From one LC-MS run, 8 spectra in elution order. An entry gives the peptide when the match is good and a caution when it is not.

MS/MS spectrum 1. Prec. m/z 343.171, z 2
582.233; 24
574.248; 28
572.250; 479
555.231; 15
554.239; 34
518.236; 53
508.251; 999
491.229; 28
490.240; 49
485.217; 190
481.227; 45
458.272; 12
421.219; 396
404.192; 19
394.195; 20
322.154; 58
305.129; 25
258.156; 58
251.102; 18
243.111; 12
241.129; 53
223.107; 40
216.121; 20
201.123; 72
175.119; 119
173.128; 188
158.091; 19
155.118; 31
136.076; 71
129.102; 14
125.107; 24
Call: none found

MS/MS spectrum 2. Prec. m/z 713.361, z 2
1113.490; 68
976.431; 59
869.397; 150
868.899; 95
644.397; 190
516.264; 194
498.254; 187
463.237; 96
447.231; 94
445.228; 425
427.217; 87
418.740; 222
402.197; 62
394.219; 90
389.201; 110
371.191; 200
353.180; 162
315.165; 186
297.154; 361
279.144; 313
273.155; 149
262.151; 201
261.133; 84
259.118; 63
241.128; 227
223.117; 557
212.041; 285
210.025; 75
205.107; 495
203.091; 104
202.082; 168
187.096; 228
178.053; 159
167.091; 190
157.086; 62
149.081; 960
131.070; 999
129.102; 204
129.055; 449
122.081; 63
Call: no confident match

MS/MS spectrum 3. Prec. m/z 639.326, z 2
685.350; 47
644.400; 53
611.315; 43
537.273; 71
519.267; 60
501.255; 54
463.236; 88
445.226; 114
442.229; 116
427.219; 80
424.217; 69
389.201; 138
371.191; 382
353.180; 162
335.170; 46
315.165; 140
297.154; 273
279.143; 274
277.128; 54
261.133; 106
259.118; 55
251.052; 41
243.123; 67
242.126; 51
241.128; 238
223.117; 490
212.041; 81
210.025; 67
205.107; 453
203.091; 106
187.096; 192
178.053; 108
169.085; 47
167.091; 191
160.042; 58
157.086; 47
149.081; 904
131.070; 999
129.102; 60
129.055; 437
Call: no reliable match

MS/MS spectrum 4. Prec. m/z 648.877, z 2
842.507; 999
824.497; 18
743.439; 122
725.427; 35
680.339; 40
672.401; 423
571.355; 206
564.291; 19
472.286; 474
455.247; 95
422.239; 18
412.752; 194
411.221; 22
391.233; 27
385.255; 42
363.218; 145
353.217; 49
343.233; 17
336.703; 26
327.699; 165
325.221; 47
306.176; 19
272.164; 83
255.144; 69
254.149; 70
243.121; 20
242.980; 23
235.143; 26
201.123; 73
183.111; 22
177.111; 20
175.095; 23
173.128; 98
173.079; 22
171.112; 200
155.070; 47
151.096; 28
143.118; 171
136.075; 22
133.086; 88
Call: unidentified

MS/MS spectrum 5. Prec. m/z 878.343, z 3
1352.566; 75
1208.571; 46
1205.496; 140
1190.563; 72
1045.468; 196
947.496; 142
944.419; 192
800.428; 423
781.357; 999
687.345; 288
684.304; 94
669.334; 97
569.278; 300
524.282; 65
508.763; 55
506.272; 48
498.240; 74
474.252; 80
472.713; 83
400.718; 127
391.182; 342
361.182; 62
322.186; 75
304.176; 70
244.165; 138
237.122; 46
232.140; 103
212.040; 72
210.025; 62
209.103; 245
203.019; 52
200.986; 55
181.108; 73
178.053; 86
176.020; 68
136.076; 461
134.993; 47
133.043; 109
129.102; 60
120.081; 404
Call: none found

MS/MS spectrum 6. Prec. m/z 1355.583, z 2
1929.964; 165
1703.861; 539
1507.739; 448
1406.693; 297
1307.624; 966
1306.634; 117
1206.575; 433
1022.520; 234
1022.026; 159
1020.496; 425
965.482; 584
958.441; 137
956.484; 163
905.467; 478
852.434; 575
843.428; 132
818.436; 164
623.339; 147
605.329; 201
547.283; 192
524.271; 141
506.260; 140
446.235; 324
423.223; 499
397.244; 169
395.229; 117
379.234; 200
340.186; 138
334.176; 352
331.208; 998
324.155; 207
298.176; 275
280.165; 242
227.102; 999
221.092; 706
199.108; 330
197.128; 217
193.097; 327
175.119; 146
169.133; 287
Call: no confident match

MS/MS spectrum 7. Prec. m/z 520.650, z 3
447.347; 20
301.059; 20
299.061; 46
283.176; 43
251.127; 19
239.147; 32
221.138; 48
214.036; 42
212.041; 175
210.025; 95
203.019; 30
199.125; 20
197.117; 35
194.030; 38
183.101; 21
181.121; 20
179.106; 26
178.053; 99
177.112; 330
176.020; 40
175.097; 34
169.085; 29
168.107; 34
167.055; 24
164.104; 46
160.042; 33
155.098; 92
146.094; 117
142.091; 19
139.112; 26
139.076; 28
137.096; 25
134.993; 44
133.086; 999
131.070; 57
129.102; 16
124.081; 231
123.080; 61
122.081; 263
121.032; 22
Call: unassigned

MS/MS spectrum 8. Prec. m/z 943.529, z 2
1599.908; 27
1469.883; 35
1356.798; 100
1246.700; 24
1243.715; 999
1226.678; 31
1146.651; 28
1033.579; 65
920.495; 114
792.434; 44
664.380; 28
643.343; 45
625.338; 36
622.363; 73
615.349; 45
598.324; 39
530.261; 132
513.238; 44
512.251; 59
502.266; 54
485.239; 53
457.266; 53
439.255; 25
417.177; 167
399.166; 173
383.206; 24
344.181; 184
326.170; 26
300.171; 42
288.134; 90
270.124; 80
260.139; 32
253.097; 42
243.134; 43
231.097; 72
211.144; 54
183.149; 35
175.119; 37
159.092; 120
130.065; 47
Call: [Acetyl]-MKDLDAIKLFVGQIPR
Estimated probability: 0.25
Labelled peaks: 175.119: y1, 399.166: b3-H2O, 417.177: b3, 502.266: a4, 512.251: b4-H2O, 513.238: b4-NH3, 530.261: b4, 1356.798: y12, 1469.883: y13

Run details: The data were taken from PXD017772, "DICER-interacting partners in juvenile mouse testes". The material is from Mus musculus. Anti-DICER or rabbit IgG immunoprecipitation from 17–18 dpp testis lysate, on-bead trypsin digestion; Easy-nLC1200 C18 nanoLC, 30 min gradient, Q Exactive HF-X data-dependent HCD top10; Mascot/Proteome Discoverer search. The protease used was trypsin. Which instrument and fragmentation? Q Exactive HF-X and HCD.